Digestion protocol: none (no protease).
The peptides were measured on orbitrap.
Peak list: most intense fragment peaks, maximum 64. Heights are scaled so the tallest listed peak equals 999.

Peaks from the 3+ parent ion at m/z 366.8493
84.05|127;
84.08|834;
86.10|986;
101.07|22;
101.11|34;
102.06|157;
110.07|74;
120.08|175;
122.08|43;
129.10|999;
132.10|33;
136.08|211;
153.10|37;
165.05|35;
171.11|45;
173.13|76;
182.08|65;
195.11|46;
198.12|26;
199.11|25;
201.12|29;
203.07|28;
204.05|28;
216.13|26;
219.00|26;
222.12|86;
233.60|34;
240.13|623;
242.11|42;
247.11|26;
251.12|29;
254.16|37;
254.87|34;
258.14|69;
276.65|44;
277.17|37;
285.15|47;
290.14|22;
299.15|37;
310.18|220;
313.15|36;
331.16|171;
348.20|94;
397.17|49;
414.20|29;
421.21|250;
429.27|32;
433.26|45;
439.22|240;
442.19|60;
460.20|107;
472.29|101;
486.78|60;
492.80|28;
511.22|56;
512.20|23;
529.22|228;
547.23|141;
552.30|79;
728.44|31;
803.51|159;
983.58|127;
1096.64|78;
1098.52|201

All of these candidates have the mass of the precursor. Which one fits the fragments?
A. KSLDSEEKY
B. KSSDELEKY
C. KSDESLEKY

C. Number of matched b and y ions: 4 for A, 7 for B and 9 for C.

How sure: 99%
Annotation:
m/z 182.08: y1
m/z 310.18: y2
m/z 439.22: y3
m/z 552.30: y4
m/z 276.65: y4(2+)
m/z 216.13: b2
m/z 331.16: b3
m/z 460.20: b4
m/z 547.23: b5
m/z 421.21: y3-H2O
m/z 198.12: b2-H2O
m/z 199.11: b2-NH3
m/z 313.15: b3-H2O
m/z 442.19: b4-H2O
m/z 529.22: b5-H2O
m/z 101.11: a1
m/z 1098.52: precursor
m/z 84.05: imm. E-H2O
m/z 84.08: imm. K-NH3
m/z 86.10: imm. L/I
m/z 102.06: imm. E
m/z 136.08: imm. Y